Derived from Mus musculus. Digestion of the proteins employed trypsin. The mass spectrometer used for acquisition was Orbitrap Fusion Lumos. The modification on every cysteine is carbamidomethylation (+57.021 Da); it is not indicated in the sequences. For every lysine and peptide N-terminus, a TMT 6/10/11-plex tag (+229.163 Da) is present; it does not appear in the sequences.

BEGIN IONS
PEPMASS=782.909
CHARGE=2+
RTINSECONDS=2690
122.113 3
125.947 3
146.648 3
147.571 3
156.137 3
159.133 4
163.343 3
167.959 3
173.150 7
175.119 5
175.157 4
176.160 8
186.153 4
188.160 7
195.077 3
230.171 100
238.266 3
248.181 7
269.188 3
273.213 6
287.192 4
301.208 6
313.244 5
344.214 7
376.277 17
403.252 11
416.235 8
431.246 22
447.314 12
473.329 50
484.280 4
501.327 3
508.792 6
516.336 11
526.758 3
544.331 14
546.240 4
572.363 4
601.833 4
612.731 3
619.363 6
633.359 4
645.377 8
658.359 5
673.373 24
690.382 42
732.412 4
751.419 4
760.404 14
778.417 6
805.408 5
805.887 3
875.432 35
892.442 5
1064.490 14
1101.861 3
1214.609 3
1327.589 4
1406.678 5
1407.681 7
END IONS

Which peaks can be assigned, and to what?
y1 +K = 376.28, y2 +P = 473.33, y3 +C = 633.36, y4 +G = 690.38, y5 +D = 805.41, y6 +S = 892.44, b1 +G = 287.19, b2 +G = 344.21, b3 +S = 431.25, b4 +L = 544.33, b5 +E = 673.37, b6 +S = 760.40, b7 +D = 875.43, a3 = 403.25, a4 = 516.34, a5 = 645.38, a6 = 732.41, intact tag = 230.17

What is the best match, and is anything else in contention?
GGSLESDGCPK
Confidence in the match: very strong
Also possible: n/a

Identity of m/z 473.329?
The m/z 473.329 peak is y2, meaning the last 2 residues (PK), charge 1+.